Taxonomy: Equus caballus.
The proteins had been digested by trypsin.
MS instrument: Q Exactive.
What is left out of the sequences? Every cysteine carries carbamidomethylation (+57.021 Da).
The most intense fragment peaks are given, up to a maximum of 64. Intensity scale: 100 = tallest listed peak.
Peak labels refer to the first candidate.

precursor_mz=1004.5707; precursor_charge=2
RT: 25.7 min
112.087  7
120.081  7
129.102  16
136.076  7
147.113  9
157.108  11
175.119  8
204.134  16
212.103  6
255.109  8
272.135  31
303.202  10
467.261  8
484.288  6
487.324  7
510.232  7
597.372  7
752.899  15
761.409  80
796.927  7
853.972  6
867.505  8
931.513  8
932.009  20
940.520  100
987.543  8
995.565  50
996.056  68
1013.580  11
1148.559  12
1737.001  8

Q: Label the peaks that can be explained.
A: y1 +K = 147.113 | y2 +G = 204.134 | y3 +V = 303.202 | y5 +AL = 487.324 | y10 = 1013.580 | y17 = 1737.001 | b2 +RD = 272.135 | b4 +VL = 484.288 | b5 +L = 597.372 | b8 +NGV = 867.505 | b9 +Q = 995.565 | b14²⁺ = 761.409 | b15²⁺ +A = 796.927 | b18²⁺ +LVG = 931.513 | y1-H2O = 129.102 | b2-NH3 = 255.109 | b4-NH3 = 467.261 | b14-NH3²⁺ = 752.899 | prec-NH3²⁺ = 996.056 | imm. R-NH3 = 112.087

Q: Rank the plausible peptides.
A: RDVLLNGVQPSRADALVGK 0.99

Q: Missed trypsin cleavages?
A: 2; cleavage was missed after R1 and R12.

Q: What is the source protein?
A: Complement C3 (C3, A0A9L0RG95), residues 377 to 395.